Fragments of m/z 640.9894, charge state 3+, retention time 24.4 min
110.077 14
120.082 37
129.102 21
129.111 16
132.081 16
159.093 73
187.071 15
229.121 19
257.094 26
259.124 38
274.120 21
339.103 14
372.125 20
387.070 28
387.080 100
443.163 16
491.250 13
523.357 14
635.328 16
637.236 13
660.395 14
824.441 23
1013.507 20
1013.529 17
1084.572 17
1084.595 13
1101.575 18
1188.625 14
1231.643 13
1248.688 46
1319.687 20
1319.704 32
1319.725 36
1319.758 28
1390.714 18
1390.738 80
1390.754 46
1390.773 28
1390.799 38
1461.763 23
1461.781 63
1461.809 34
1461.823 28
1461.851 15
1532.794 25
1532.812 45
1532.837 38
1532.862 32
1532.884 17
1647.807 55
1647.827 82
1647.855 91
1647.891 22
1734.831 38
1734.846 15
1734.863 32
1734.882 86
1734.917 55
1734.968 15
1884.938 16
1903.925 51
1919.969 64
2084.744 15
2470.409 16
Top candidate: WSDAAAAFAGLSREEALR (fairly confident)
Precursor mass error: -1.4 ppm
Bond coverage: 7 of 17
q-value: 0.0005
Precursor neutral mass: 1919.946 Da
Order taken from the database: F8-R18
Peak labels:
110.077 14 unassigned
120.082 37 F immonium
129.102 21 unassigned
129.111 16 unassigned
132.081 16 unassigned
159.093 73 W immonium
187.071 15 unassigned
229.121 19 unassigned
257.094 26 unassigned
259.124 38 unassigned
274.120 21 b2
339.103 14 unassigned
372.125 20 unassigned
387.070 28 unassigned
387.080 100 unassigned
443.163 16 unassigned
491.250 13 unassigned
523.357 14 unassigned
635.328 16 unassigned
637.236 13 unassigned
660.395 14 unassigned
824.441 23 y16^2
1013.507 20 unassigned
1013.529 17 y9-17
1084.572 17 y10-17
1084.595 13 unassigned
1101.575 18 unassigned
1188.625 14 unassigned
1231.643 13 y11-17
1248.688 46 y11
1319.687 20 unassigned
1319.704 32 y12
1319.725 36 unassigned
1319.758 28 unassigned
1390.714 18 unassigned
1390.738 80 y13
1390.754 46 unassigned
1390.773 28 unassigned
1390.799 38 unassigned
1461.763 23 unassigned
1461.781 63 y14
1461.809 34 unassigned
1461.823 28 unassigned
1461.851 15 unassigned
1532.794 25 unassigned
1532.812 45 y15
1532.837 38 unassigned
1532.862 32 unassigned
1532.884 17 unassigned
1647.807 55 unassigned
1647.827 82 unassigned
1647.855 91 y16
1647.891 22 unassigned
1734.831 38 unassigned
1734.846 15 unassigned
1734.863 32 unassigned
1734.882 86 y17
1734.917 55 unassigned
1734.968 15 unassigned
1884.938 16 unassigned
1903.925 51 unassigned
1919.969 64 unassigned
2084.744 15 unassigned
2470.409 16 unassigned

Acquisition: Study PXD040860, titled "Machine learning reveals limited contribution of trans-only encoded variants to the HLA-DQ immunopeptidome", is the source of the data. Organism: Homo sapiens. Sample details: run type: fraction series; strain: IHW09090; material: HLA-homozygous B lymphoblastoid cells; medium: RPMI with 15% fetal bovine serum and sodium pyruvate; extract: HLA-DQ-bound peptides (SPVL3 antibody affinity eluate); fraction: RP-HPLC fraction 24. Sample preparation did not include digestion with a protease. What were the spectra measured on? TripleTOF 5600.